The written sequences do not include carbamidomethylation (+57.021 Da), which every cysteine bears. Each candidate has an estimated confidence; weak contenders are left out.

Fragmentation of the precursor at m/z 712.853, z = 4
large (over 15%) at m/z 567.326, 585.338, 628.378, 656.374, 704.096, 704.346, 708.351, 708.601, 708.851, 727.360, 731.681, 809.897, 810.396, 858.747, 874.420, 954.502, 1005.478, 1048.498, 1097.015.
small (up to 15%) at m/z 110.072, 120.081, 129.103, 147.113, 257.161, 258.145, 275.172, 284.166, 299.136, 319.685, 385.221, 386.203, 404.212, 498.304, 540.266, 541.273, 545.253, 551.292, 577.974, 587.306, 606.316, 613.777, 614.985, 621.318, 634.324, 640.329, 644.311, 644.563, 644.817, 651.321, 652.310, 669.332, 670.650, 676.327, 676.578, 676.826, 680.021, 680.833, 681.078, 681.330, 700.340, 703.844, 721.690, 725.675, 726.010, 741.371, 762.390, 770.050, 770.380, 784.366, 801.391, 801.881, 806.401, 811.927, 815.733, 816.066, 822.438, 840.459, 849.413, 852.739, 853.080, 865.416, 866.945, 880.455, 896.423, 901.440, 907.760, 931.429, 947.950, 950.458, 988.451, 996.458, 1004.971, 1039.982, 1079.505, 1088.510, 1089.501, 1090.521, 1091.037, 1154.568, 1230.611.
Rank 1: RVEISAPSNFEHRVHTGFDQHEQK (99%)
Modifications: none; Calculated monoisotopic mass: 2847.3801 Da; Source protein: Serine/threonine-protein kinase PAK 4 (PAK4, O96013); Residues: 8-31; Measured neutral mass: 2847.383 Da; Residues whose order the peaks leave open: R1-E3
What each peak is:
- y1 +K, 147.113
- y2 +Q, 275.172
- y3 +E, 404.212
- y4 +H, 541.273
- y5 +Q, 669.332
- y6 +D, 784.366
- y7 +F, 931.429
- y8 +G, 988.451
- y9 +T, 1089.501
- y9++, 545.253
- y10++ +H, 613.777
- y12++ +RV, 741.371
- y13++ +H, 809.897
- y13+++, 540.266
- y14++ +E, 874.420
- y15++ +F, 947.950
- y16++ +N, 1004.971
- y17++ +S, 1048.498
- y18++ +P, 1097.015
- y18+++, 731.681
- b3 +RVE, 385.221
- b4 +I, 498.304
- b5 +S, 585.338
- b6 +A, 656.374
- b8 +PS, 840.459
- b9 +N, 954.502
- b10++ +F, 551.292
- b11 +E, 1230.611
- b13++ +HR, 762.390
- b14++ +V, 811.927
- b15++ +H, 880.455
- b15+++, 587.306
- b19+++, 727.360
- b20++ +Q, 1154.568
- b20+++, 770.050
- b21+++ +H, 815.733
- b22+++ +E, 858.747
- b23+++ +Q, 901.440
- y1-H2O, 129.103
- y2-H2O, 257.161
- y2-NH3, 258.145
- y3-H2O, 386.203
- y5-H2O, 651.321
- y5-NH3, 652.310
- y13-NH3++, 801.391
- y14-H2O++, 865.416
- y16-NH3++, 996.458
- y17-NH3++, 1039.982
- y18-NH3++, 1088.510
- b5-H2O, 567.326
- b5-H2O++, 284.166
- b6-H2O++, 319.685
- a6, 628.378
- p-H2O++++, 708.351
- p-NH3++++, 708.601
- internal-PSN, 299.136
- H immonium, 110.072
- F immonium, 120.081
- p-NH3++++ iso1, 708.851
- b20+++ iso1, 770.380
- y13++ iso1, 810.396
- b21+++ iso1, 816.066
- y16++ iso1, 1005.478

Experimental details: Sample species: Homo sapiens. Proteolysis was carried out with trypsin. The peptide ions were fragmented by HCD.